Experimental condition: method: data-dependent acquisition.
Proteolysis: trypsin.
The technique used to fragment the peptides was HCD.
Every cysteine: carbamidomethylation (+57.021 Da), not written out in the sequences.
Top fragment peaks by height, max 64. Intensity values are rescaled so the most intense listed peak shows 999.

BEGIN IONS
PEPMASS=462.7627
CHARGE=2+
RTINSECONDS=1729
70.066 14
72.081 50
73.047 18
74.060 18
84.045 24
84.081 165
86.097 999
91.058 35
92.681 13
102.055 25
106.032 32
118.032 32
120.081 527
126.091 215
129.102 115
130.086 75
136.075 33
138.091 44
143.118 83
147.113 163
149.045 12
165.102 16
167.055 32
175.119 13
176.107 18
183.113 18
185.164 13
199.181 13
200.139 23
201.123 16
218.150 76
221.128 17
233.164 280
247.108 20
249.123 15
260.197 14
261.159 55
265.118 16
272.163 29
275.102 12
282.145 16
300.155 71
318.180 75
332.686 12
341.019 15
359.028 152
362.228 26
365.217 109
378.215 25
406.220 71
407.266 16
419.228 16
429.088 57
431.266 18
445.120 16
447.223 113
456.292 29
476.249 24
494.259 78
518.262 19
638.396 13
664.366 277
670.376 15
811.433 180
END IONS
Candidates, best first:
* LFK[Acetyl]EFAK 90%
Mods: acetylation on K3 | Formula: C46H69N9O11 | Explained intensity: 81% | Bond coverage: 6 of 6 | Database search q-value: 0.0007 | Precursor neutral mass: 923.511 Da | Residues the ladder does not order: none
Ion assignments:
mz,ion
84.045,imm. E-H2O
84.081,imm. K-NH3
86.097,imm. L/I
102.055,imm. E
120.081,imm. F
126.091,imm. K(ac)-NH3
129.102,y1-H2O
130.086,y1-NH3
143.118,imm. K(ac)
147.113,y1
200.139,y2-H2O
201.123,y2-NH3
218.150,y2
233.164,a2
261.159,b2
282.145,internal K[Acetyl]E-H2O
300.155,internal K[Acetyl]E
318.180,internal FK[Acetyl]
332.686,y5^2+
365.217,y3
406.220,y6^2+
431.266,b3
447.223,internal FK[Acetyl]E
476.249,y4-H2O
494.259,y4
518.262,internal K[Acetyl]EFA
664.366,y5
811.433,y6